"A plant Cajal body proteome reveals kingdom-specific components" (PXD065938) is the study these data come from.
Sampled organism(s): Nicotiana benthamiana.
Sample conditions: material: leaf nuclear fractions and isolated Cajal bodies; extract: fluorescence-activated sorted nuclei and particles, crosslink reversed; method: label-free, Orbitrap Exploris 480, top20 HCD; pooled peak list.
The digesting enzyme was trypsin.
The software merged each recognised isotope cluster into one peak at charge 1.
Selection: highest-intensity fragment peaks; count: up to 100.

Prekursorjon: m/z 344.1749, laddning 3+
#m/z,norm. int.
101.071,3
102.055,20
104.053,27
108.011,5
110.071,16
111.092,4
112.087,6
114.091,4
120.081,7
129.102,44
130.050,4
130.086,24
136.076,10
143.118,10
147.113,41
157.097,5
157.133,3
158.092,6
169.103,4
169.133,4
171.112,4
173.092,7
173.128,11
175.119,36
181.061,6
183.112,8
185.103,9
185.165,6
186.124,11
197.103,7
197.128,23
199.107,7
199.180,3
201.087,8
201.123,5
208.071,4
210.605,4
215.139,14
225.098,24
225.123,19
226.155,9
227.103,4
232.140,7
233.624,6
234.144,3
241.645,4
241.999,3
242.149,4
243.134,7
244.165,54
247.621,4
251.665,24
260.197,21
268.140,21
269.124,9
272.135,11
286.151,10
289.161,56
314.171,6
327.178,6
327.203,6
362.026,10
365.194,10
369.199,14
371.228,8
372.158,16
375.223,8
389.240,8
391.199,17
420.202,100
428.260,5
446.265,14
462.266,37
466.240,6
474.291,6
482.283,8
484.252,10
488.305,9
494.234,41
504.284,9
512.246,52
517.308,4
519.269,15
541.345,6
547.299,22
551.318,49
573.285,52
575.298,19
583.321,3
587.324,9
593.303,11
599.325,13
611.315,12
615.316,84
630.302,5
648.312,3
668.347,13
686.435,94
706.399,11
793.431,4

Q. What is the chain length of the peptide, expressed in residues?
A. A total of 8 residues.

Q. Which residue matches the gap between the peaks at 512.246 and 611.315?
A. Subtraction gives 99.069, which matches the residue mass of valine (V) (99.068).

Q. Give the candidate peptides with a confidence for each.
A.
1. ERPEVMNR [very strong, 99%]

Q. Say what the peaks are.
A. 102.055 [a1], 104.053 [Imm-M], 112.087 [Imm-R-NH3], 158.092 [y1-NH3], 175.119 [y1], 210.605 [y3^2], 247.621 [b4-H2O^2], 268.140 [b2-H2O], 269.124 [b2-NH3], 272.135 [y2-NH3], 286.151 [b2], 289.161 [y2], 365.194 [b3-H2O], 420.202 [y3], 484.252 [a4], 494.234 [b4-H2O], 512.246 [b4], 519.269 [y4], 583.321 [a5], 593.303 [b5-H2O], 611.315 [b5], 630.302 [y5-H2O], 648.312 [y5]

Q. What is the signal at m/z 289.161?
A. m/z 289.161 is labelled y2, which refers to the last 2 residues (NR), charge 1+.

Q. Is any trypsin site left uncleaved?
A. Zero missed sites.

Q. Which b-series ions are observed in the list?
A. b2, b4 and b5.

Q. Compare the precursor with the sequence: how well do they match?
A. +0.3 ppm, based on a calculated m/z of 344.1748.